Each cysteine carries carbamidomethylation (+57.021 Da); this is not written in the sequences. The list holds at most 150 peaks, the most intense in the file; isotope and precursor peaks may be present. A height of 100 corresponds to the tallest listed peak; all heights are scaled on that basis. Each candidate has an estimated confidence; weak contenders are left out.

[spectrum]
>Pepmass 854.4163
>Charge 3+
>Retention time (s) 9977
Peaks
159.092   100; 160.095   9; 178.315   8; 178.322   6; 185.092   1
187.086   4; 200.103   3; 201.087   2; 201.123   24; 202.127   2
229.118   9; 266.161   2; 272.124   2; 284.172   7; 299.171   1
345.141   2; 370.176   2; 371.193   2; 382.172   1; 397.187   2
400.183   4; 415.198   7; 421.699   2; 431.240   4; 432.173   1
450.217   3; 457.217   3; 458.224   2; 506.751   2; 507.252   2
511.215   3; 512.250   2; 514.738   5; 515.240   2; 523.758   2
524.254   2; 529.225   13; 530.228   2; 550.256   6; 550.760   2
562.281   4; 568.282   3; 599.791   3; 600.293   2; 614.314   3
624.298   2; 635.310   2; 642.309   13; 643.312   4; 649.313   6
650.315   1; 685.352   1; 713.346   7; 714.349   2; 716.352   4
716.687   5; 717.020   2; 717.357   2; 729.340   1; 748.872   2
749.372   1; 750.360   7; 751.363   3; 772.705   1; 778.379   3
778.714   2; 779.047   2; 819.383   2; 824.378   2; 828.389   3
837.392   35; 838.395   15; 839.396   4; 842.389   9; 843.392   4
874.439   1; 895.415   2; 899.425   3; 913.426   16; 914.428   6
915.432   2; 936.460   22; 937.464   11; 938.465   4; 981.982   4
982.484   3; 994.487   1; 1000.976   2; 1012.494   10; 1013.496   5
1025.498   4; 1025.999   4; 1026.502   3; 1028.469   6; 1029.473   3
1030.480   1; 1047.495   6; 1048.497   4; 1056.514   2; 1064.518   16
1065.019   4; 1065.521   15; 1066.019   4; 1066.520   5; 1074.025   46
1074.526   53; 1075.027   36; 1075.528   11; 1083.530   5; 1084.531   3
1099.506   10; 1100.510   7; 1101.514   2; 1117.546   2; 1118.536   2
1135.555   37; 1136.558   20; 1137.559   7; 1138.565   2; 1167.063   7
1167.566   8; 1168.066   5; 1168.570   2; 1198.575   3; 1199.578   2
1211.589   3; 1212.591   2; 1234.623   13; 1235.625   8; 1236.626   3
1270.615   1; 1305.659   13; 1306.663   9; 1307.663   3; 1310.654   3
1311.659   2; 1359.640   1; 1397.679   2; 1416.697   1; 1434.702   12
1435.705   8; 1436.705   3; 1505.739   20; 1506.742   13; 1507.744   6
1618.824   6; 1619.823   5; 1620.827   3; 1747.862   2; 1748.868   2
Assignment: DIWPSSQEIAEAVAQVSTSMFHK (99%)
Modifications: none
Molecular formula: C113H173N29O37S
Monoisotopic mass: 2560.2268 Da
Error: +0.1 ppm
Explained intensity: 79%
Backbone bonds with an ion: 19 of 22
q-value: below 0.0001
Peak identities:
- 159.092: imm(W)
- 160.095: imm(W) isotope
- 185.092: int(PS)
- 200.103: int(AQ)
- 201.087: int(AE)
- 201.123: a(2)
- 202.127: a(2) isotope
- 229.118: b(2)
- 266.161: y(2)-H2O
- 272.124: int(PSS)
- 284.172: y(2)
- 299.171: int(VAQ)
- 345.141: int(SQE)
- 371.193: int(QEI)
- 397.187: b(3)-H2O
- 400.183: int(PSSQ)
- 415.198: b(3)
- 431.240: y(3)
- 432.173: int(SSQE)
- 458.224: int(SQEI)
- 512.250: b(4)
- 523.758: y(9)-H2O²⁺
- 524.254: y(9)-NH3²⁺
- 529.225: int(PSSQE)
- 530.228: int(PSSQE) isotope
- 562.281: y(4)
- 568.282: y(10)²⁺
- 642.309: int(PSSQEI)
- 643.312: int(PSSQEI) isotope
- 649.313: y(5)
- 650.315: y(5) isotope
- 716.352: y(20)³⁺
- 716.687: y(20)³⁺ isotope
- 717.020: y(20)³⁺ 2nd isotope
- 717.357: y(20)³⁺ 3rd isotope
- 750.360: y(6)
- 751.363: y(6) isotope
- 778.379: y(21)³⁺
- 778.714: y(21)³⁺ isotope
- 779.047: y(21)³⁺ 2nd isotope
- 819.383: y(7)-H2O
- 837.392: y(7)
- 838.395: y(7) isotope
- 839.396: y(7) 2nd isotope
- 874.439: y(16)²⁺
- 936.460: y(8)
- 937.464: y(8) isotope
- 938.465: y(8) 2nd isotope
- 981.982: y(18)²⁺
- 982.484: y(18)²⁺ isotope
- 1025.498: y(19)²⁺
- 1025.999: y(19)²⁺ isotope
- 1026.502: y(19)²⁺ 2nd isotope
- 1047.495: y(9)-NH3
- 1048.497: y(9)-NH3 isotope
- 1064.518: y(9)
- 1065.521: y(9) isotope
- 1066.520: y(9) 2nd isotope
- 1074.025: y(20)²⁺
- 1074.526: y(20)²⁺ isotope
- 1075.027: y(20)²⁺ 2nd isotope
- 1075.528: y(20)²⁺ 3rd isotope
- 1117.546: y(10)-H2O
- 1118.536: y(10)-NH3
- 1135.555: y(10)
- 1136.558: y(10) isotope
- 1137.559: y(10) 2nd isotope
- 1138.565: y(10) 3rd isotope
- 1167.063: y(21)²⁺
- 1167.566: y(21)²⁺ isotope
- 1168.066: y(21)²⁺ 2nd isotope
- 1168.570: y(21)²⁺ 3rd isotope
- 1234.623: y(11)
- 1235.625: y(11) isotope
- 1236.626: y(11) 2nd isotope
- 1305.659: y(12)
- 1306.663: y(12) isotope
- 1307.663: y(12) 2nd isotope
- 1416.697: y(13)-H2O
- 1434.702: y(13)
- 1435.705: y(13) isotope
- 1436.705: y(13) 2nd isotope
- 1505.739: y(14)
- 1506.742: y(14) isotope
- 1507.744: y(14) 2nd isotope
- 1618.824: y(15)
- 1619.823: y(15) isotope
- 1620.827: y(15) 2nd isotope
- 1747.862: y(16)
- 1748.868: y(16) isotope

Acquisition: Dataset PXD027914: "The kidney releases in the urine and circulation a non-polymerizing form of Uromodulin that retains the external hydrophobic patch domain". Sample conditions: organism: Homo sapiens; method: Orbitrap Fusion Lumos, trypsin digest, EThcD. The sample was digested using trypsin. Spectra were acquired by HCD fragmentation.